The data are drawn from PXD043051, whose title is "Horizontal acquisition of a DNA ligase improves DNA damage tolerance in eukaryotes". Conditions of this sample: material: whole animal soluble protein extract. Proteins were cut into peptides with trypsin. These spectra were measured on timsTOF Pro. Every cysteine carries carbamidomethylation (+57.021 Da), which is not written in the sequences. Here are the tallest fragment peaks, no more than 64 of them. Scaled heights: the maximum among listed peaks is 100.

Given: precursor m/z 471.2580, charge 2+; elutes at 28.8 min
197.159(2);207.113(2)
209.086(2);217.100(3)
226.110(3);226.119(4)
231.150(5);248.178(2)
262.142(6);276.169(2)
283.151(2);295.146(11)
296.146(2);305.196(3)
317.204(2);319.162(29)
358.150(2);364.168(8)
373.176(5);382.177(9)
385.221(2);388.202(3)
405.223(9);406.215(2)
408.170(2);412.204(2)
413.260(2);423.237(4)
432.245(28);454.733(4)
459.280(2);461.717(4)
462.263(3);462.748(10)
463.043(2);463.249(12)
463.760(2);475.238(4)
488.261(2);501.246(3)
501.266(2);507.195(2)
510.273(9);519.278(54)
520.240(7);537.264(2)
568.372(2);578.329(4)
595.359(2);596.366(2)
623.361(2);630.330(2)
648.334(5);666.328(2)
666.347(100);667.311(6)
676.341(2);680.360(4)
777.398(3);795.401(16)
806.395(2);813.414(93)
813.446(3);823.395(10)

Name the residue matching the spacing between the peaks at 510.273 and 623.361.
It works out to 113.088, which fits leucine or isoleucine (L/I) (residue mass 113.084).

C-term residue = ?
Lysine, symbol K.

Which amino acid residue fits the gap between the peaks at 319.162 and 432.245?
Peak-to-peak difference 113.083; matches leucine or isoleucine (L/I), residue mass 113.084.

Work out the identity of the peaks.
ion	m/z
y2	262.142
y3	319.162
y4	432.245
y5	519.278
y6	666.347
y7	813.414
b2	276.169
b3	423.237
b4	510.273
b5	623.361
b7	795.401
y5-H2O	501.266
y6-H2O	648.334
b3-H2O	405.223
b3-NH3	406.215
b7-H2O	777.398
a2	248.178
a5	595.359
p-NH3++	462.748
int(FF)	295.146
int(FFS-H2O)	364.168
int(FFS)	382.177

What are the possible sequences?
KFFSIGDK
Certainty: 99%

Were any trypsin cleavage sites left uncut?
1 (after K1).